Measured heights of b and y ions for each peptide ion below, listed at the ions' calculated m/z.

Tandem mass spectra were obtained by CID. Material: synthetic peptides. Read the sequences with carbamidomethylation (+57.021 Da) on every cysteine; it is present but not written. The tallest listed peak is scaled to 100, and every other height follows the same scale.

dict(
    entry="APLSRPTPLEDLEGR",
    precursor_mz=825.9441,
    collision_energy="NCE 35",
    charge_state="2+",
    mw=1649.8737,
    mass=[232.140, 282.181, 361.183, 362.211, 369.213, 416.214, 467.279, 474.267, 515.264, 525.314, 563.791, 589.294, 589.314, 622.367, 641.841, 645.856, 685.357, 710.378, 718.337, 723.415, 741.899, 790.426, 820.468, 831.421, 928.473, 933.552, 1029.521, 1062.594, 1126.574, 1177.621, 1282.675, 1290.705, 1369.707, 1419.748, 1476.769, 1482.791],
    y=[6, 2, 2, 1, 2, 1, 1, 72, 1, 18, 1, 29, 29, 1, 3, 2, 14, 3, 4, 8, 15, 5, 1, 1, 14, 5, 2, 27, 71, 100, 3, 6, 1, 34, 9, 1],
    ann=["y2", "b3", "y3", "b7^2", "b4", "y7^2", "b9^2", "y4", "y9^2", "b5", "y10^2", "y5", "b11^2", "b6", "y11^2", "b12^2", "y12^2", "b13^2", "y6", "b7", "y13^2", "y14^2", "b8", "y7", "y8", "b9", "y9", "b10", "y10", "b11", "y11", "b12", "y12", "b13", "b14", "y13"]
)

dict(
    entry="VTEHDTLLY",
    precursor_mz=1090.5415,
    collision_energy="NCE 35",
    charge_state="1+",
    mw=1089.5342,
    mass=[330.166, 408.249, 467.225, 582.252, 624.324, 683.299, 761.383, 796.384, 890.425, 909.468, 991.473],
    y=[1, 1, 3, 7, 1, 8, 6, 56, 2, 100, 1],
    ann=["b3", "y3", "b4", "b5", "y5", "b6", "y6", "b7", "y7", "b8", "y8"]
)

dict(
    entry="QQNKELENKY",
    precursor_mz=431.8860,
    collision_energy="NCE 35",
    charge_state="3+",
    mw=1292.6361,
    mass=[182.081, 250.135, 257.124, 277.134, 310.176, 314.656, 333.676, 371.198, 398.198, 424.219, 435.719, 462.245, 492.741, 499.262, 519.267, 553.262, 556.788, 583.296, 628.305, 666.346, 741.389, 795.388, 870.432, 923.483, 984.474],
    y=[40, 1, 3, 7, 9, 5, 22, 28, 4, 48, 2, 13, 5, 2, 64, 100, 80, 7, 2, 37, 1, 5, 1, 1, 1],
    ann=["y1", "b4^2", "b2", "y4^2", "y2", "b5^2", "y5^2", "b6^2", "y6^2", "y3", "b7^2", "y7^2", "b8^2", "b4", "y8^2", "y4", "b9^2", "y9^2", "b5", "y5", "b6", "y6", "b7", "y7", "b8"]
)